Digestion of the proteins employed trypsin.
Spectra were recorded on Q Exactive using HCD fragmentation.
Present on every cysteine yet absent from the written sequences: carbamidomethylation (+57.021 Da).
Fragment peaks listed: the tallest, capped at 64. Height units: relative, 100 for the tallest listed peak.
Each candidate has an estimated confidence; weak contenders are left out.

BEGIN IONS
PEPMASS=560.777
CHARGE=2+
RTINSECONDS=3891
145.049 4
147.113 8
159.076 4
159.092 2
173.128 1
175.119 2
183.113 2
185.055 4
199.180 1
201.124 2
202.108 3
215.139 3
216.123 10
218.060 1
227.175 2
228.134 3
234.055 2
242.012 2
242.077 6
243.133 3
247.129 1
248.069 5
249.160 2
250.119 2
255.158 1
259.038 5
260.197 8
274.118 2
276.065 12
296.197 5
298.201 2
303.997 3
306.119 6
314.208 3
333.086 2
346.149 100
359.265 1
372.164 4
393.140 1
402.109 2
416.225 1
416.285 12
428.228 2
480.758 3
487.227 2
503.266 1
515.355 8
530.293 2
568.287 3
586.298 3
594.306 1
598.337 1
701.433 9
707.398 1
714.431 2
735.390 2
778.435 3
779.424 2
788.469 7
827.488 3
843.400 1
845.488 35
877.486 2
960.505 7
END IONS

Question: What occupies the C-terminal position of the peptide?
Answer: Lysine, symbol K.

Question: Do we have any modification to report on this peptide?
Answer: None.

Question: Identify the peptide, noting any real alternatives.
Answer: DCGSWVGVIK (prob. 99%)

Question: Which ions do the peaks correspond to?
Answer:
845.488  y8
416.285  y4
276.065  b2
701.433  y6
147.113  y1
260.197  y2
515.355  y5
788.469  y7
248.069  a2
333.086  b3
159.092  imm W
402.109  b4-H2O
503.266  y9 2+
359.265  y3

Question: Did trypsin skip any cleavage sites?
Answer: Zero missed sites.

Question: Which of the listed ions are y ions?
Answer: y1, y2, y3, y4, y5, y6, y7, y8 and y9.

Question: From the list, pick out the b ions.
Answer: b2 and b3.

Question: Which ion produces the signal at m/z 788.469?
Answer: It is y7 at m/z 788.469: the last 7 residues (SWVGVIK), charge 1+.